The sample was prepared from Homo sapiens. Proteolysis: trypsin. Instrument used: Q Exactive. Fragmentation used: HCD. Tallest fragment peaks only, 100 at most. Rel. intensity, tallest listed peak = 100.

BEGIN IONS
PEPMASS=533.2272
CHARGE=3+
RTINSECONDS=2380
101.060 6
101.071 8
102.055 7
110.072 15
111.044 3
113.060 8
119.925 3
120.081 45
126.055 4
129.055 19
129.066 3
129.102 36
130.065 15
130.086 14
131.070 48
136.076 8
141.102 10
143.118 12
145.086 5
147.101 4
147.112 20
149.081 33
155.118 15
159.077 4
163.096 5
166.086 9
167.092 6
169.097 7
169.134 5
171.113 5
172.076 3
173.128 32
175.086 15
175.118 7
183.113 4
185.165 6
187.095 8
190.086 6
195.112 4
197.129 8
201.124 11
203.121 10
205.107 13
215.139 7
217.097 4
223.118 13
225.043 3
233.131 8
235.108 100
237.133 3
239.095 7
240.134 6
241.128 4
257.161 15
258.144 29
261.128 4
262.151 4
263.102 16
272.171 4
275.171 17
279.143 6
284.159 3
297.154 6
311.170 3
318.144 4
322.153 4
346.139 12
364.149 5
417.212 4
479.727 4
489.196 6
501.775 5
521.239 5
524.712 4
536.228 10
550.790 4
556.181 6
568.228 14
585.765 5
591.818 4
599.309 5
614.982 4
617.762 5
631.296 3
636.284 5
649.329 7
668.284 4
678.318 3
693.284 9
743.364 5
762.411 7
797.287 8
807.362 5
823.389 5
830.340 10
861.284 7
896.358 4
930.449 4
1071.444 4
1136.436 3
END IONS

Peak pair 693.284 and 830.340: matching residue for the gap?
Difference 137.056, in line with histidine (H) (residue mass 137.059).

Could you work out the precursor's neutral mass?
1596.660 Da, i.e. (m/z − 1.00728) × 3.

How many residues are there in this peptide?
Peptide length = 14 residues.

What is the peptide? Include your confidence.
1. DFTVSAM[Oxidation]HGDMDQK, probability 99%

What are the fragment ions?
235.108 → a2
120.081 → Imm-F
129.102 → y1-H2O
258.144 → y2-NH3
147.112 → y1
275.171 → y2
263.102 → b2
110.072 → Imm-H
257.161 → y2-H2O
568.228 → y10++
130.086 → y1-NH3
346.139 → b3-H2O
536.228 → y10-CH4SO++
830.340 → y7
693.284 → y6
101.071 → Imm-Q
489.196 → y8++
617.762 → y11++
636.284 → y12-CH4SO++
585.765 → y11-CH4SO++
364.149 → b3
521.239 → y4
1071.444 → y10-CH4SO
668.284 → y12++
524.712 → y9++

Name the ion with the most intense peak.
The m/z 235.108 peak is a2, meaning the first 2 residues (DF), charge 1+, minus CO.